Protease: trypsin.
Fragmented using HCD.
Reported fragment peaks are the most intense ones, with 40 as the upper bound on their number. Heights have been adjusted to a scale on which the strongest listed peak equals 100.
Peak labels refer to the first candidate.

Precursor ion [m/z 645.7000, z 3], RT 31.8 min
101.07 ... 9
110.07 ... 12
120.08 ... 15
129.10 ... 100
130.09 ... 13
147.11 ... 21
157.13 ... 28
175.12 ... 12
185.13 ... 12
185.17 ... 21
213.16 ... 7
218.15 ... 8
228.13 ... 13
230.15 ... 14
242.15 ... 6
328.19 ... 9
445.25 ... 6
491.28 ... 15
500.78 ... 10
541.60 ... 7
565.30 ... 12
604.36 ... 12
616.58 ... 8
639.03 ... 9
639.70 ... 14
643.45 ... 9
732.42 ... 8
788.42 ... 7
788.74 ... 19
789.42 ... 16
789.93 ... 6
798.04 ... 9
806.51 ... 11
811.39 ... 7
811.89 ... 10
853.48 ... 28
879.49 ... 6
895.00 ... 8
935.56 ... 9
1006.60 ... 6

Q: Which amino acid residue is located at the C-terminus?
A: Residue: lysine (K).

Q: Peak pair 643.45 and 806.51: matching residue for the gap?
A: The spacing comes out at 163.06. That corresponds to tyrosine (Y), residue mass 163.06.

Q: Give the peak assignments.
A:
147.11 y(1)
218.15 y(2)
643.45 y(6)
806.51 y(7)
935.56 y(8)
1006.60 y(9)
732.42 y(13)++
853.48 y(15)++
230.15 b(2)
500.78 b(9)++
565.30 b(10)++
895.00 b(16)++
129.10 y(1)-H2O
130.09 y(1)-NH3
228.13 b(4)-NH3++
639.70 parent-H2O+++

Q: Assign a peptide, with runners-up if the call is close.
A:
1) TKKNKEEAAEYAKLLAK, probability 0.99

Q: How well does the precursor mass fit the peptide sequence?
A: Theoretical m/z 645.7018; mass error -2.8 ppm.

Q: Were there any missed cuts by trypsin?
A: Yes; the enzyme missed 4, after K2, K3, K5 and K13.

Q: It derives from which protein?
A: Small ribosomal subunit protein eS6 (RPS6, P62753), residues 199 to 215.